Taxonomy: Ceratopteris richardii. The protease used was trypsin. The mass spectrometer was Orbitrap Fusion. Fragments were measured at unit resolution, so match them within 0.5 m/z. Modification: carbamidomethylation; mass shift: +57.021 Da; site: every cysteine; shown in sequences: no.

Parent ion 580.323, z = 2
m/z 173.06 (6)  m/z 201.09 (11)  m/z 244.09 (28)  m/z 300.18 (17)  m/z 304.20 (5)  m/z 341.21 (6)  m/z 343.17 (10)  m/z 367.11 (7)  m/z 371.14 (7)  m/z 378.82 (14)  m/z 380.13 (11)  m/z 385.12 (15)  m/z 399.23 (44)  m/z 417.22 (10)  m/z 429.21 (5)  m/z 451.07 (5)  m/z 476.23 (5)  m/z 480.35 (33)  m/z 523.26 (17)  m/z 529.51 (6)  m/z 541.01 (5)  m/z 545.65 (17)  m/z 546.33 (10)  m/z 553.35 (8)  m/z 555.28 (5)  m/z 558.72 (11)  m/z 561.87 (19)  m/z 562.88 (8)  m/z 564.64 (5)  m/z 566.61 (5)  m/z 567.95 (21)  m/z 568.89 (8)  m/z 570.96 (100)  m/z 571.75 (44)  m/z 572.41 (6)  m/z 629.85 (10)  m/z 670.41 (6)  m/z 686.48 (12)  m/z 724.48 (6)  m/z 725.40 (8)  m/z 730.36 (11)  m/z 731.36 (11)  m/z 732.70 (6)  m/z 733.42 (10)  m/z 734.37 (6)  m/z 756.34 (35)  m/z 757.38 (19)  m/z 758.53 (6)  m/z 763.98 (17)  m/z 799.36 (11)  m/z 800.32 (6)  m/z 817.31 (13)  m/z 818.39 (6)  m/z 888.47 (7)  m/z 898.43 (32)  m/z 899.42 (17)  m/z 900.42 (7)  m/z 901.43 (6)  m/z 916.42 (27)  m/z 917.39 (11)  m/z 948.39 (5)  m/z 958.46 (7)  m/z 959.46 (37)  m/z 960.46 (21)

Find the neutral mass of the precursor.
Multiplying (m/z − 1.00728) by 2 gives a neutral mass of 1158.631 Da.

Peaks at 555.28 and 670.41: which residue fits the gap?
With a residue mass of 115.03, aspartate (D) matches the gap of 115.13.

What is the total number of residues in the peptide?
11 residues in total.

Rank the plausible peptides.
TVAAM(ox)DVLVPK, probability 99%

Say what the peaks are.
173.06 a2; 201.09 b2; 244.09 y2 or a3; 343.17 y3 or b4; 480.35 y9^2; 555.28 y5; 570.96 p-H2O^2; 670.41 y6; 799.36 b8-H2O or y7-H2O; 817.31 b8 or y7; 898.43 b9-H2O; 899.42 b9-H2O iso1; 916.42 b9; 917.39 b9 iso1; 959.46 y9; 960.46 y9 iso1